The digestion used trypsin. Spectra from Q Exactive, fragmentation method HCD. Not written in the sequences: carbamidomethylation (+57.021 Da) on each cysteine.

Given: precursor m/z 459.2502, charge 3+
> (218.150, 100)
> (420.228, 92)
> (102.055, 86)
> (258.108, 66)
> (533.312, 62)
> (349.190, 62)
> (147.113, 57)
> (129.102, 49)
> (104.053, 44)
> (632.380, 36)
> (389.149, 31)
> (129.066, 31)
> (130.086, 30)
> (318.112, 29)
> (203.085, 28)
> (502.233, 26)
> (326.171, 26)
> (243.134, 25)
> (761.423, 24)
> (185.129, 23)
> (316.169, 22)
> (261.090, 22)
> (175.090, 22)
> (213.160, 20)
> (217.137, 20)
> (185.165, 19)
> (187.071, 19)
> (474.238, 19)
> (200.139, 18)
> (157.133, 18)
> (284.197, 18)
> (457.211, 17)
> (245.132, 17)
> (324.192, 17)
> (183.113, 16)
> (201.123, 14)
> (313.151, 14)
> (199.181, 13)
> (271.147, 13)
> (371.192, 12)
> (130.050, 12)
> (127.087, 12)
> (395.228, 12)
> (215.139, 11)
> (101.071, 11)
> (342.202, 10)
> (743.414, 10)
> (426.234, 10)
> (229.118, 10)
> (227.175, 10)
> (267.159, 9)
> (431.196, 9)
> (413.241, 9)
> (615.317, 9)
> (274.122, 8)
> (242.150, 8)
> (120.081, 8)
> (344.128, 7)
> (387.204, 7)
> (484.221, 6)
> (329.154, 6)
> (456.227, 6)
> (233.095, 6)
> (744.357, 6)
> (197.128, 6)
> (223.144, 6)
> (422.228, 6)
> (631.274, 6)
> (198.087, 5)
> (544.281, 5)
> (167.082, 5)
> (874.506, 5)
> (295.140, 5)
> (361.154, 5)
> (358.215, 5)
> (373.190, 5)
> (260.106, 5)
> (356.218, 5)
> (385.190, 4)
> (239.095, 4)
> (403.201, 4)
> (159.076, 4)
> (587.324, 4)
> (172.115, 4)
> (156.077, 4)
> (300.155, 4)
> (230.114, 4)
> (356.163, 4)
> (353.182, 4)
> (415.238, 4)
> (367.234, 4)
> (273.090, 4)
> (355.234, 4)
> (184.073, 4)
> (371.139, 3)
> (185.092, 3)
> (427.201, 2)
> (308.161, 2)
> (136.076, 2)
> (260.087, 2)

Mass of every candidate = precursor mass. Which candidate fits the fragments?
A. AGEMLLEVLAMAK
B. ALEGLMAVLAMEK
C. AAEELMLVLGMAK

Choice A (AGEMLLEVLAMAK). Ion types: b and y; matched: 15 for A, 5 for B and 3 for C.

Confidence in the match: 99%
Fragment assignments: 147.11 y1+, 218.15 y2+, 349.19 y3+, 420.23 y4+, 533.31 y5+, 267.16 y5++, 632.38 y6+, 761.42 y7+, 874.51 y8+, 129.07 b2+, 258.11 b3+, 389.15 b4+, 502.23 b5+, 615.32 b6+, 744.36 b7+, 129.10 y1-H2O+, 130.09 y1-NH3+, 200.14 y2-H2O+, 201.12 y2-NH3+, 403.20 y4-NH3+, 743.41 y7-H2O+, 371.14 b4-H2O+, 484.22 b5-H2O+, 101.07 a2+, 230.11 a3+, 361.15 a4+, 474.24 a5+, 587.32 a6+, 157.13 int(LA-CO), 159.08 int(GE-CO), 175.09 int(AM-CO), 185.13 int(LA), 185.17 int(VL-CO), 187.07 int(GE), 199.18 int(LL-CO), 203.09 int(AM), 213.16 int(VL), 215.14 int(LE-CO), 217.14 int(ML-CO), 227.18 int(LL), 229.12 int(EV), 233.10 int(EM-CO), 243.13 int(LE), 245.13 int(ML), 261.09 int(EM), 274.12 int(AMA), 284.20 int(VLA), 316.17 int(LAM), 318.11 int(GEM), 324.19 int(LEV-H2O), 342.20 int(LEV), 356.22 int(LLE), 358.22 int(MLL), 387.20 int(LAMA), 413.24 int(EVLA), 415.24 int(VLAM), 431.20 int(GEML), 102.06 immonium E, 104.05 immonium M